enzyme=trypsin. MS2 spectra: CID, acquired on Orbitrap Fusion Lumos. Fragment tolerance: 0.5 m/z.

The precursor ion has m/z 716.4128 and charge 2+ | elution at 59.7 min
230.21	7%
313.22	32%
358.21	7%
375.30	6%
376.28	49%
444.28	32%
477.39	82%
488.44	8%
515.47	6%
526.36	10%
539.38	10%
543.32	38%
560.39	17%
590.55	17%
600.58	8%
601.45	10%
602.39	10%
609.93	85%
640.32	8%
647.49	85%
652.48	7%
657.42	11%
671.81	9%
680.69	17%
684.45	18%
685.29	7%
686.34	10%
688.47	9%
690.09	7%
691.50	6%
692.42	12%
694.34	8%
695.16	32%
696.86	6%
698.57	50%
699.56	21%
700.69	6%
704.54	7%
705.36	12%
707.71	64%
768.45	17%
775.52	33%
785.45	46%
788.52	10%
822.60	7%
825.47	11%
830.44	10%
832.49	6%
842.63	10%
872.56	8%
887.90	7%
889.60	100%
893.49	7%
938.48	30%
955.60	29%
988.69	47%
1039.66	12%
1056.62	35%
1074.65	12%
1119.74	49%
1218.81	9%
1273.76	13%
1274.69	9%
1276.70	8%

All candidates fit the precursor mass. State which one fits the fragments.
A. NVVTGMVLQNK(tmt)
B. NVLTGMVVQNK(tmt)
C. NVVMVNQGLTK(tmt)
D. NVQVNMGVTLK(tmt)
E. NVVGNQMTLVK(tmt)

The peptide is NVVMVNQGLTK(tmt) (C). The counts of b and y ions that match are 9 for A, 4 for B, 19 for C, 7 for D and 7 for E.

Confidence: 0.99
Assigned peaks: 889.60 [y6] | 647.49 [y4] | 609.93 [y9(2+)] | 477.39 [y2] | 707.71 [prec-H2O(2+)] | 1119.74 [y8] | 376.28 [y1] | 988.69 [y7] | 785.45 [b7] | 543.32 [b5] | 1056.62 [b10] | 775.52 [y5] | 444.28 [b4] | 313.22 [b3] | 955.60 [b9] | 768.45 [b7-NH3] | 560.39 [y8(2+)] | 590.55 [y3] | 1039.66 [b10-NH3] | 657.42 [b6] | 825.47 [b8-NH3] | 526.36 [b5-NH3] | 1218.81 [y9] | 872.56 [y6-NH3] | 640.32 [b6-NH3]